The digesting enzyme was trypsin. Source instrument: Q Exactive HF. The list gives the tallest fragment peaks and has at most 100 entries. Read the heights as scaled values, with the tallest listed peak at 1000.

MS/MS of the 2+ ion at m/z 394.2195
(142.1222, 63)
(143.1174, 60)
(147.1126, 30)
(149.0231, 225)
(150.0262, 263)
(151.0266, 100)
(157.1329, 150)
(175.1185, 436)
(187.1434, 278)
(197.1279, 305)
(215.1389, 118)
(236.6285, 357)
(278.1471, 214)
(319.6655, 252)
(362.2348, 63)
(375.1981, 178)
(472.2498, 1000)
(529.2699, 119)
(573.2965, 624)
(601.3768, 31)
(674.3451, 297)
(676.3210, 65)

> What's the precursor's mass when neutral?
Computed: 786.424 Da. Method: (m/z − 1.00728) × 2.

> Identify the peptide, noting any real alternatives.
LTTPAER
Assignment confidence: very likely
Lower-ranked matches: nothing close

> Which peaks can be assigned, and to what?
175.1185 (y1); 187.1434 (a2); 197.1279 (b2-H2O); 215.1389 (b2); 236.6285 (y4²⁺); 278.1471 (y5-H2O²⁺); 375.1981 (y3); 472.2498 (y4); 573.2965 (y5); 674.3451 (y6)

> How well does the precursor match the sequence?
Referenced to the computed m/z of 394.2191, the error is +1.1 ppm.